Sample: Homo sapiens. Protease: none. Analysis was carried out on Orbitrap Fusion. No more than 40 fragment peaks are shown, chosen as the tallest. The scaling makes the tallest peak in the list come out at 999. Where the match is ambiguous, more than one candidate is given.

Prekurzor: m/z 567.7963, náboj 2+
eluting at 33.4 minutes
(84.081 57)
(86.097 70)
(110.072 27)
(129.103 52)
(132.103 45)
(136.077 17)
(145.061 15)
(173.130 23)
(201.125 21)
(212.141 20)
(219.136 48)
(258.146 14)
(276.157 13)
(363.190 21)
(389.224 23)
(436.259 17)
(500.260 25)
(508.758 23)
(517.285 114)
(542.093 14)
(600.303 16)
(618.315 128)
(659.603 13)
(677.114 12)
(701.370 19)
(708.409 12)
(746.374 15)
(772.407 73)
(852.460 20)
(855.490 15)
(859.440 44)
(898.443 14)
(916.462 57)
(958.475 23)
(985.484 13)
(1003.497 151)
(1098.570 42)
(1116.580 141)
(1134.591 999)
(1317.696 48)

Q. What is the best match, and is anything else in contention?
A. KM[Oxidation]IQPSASGSL (prob. 99%)

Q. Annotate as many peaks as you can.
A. 1134.591: precursor+, 1003.497: b10+, 618.315: y7+, 517.285: b4+, 772.407: b7+, 86.097: imm. L/I, 84.081: imm. K-NH3, 916.462: b9+, 219.136: y2+, 132.103: y1+, 859.440: b8+, 500.260: b4-NH3+, 389.224: b3+, 363.190: y4+, 201.125: y2-H2O+, 852.460: b9-CH4SO+, 212.141: b2-CH4SO+, 701.370: b6+, 600.303: y7-H2O+, 746.374: y8+, 258.146: y3-H2O+, 898.443: b9-H2O+, 985.484: b10-H2O+, 276.157: y3+, 708.409: b7-CH4SO+

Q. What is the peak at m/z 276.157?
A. m/z 276.157, ion y3+, the last 3 residues (GSL), charge 1+.